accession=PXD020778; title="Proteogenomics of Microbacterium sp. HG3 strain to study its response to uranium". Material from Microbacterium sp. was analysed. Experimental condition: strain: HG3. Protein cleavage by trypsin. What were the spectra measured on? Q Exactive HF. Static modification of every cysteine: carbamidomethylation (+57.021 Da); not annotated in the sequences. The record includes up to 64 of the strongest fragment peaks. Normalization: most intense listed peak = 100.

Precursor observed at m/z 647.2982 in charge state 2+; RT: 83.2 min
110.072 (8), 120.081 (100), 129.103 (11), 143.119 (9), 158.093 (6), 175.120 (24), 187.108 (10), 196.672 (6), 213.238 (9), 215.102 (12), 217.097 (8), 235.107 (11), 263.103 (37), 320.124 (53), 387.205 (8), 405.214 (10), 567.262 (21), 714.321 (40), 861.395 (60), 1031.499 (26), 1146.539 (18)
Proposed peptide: FDGLFFSSSMR
Match confidence: near certain
Formula: C59H84N14O17S; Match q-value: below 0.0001; Protein match: Phosphate transport system permease protein PstA (pstA, A0AAD3X5M2); Location: 122-132; Measured neutral mass: 1292.582 Da; Residues the ladder does not order: S7-M10
Peak assignments:
F immonium: 120.08
y1-NH3: 158.09
y1: 175.12
a2: 235.11
b2: 263.10
b3: 320.12
y5: 567.26
y6: 714.32
y7: 861.40
y9: 1031.50
y10: 1146.54